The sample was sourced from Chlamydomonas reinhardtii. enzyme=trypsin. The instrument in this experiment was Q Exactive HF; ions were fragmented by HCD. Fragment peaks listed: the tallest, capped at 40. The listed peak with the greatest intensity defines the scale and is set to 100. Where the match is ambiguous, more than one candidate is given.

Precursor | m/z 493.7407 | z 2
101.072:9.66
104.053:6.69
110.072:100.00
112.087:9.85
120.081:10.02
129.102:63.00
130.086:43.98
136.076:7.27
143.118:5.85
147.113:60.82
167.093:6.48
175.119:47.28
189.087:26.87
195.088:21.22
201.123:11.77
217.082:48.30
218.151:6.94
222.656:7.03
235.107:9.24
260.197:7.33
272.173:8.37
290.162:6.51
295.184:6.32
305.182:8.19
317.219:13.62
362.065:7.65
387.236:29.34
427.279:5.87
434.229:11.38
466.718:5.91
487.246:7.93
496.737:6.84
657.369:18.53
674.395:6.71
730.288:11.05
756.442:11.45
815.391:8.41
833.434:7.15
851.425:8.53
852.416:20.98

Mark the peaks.
| m/z | ion |
|---|---|
| 147.113 | y1 +K |
| 260.197 | y2 +L |
| 317.219 | y3 +G |
| 195.088 | b2 +HG |
| 129.102 | y1-H2O |
| 130.086 | y1-NH3 |
| 290.162 | b3-H2O |
| 167.093 | a2 |
| 110.072 | imm H |

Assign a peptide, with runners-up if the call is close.
1. HGLC(cam)SDGLK 98%

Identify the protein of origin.
Uncharacterized protein (CHLRE_16g657650v5, A8J8I8), residues 101 to 109.

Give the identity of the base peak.
The ion imm H gives the peak at m/z 110.072; it corresponds to the immonium ion of histidine.

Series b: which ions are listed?
b2.

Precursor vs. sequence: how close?
Expected m/z 493.7398; deviation +1.8 ppm.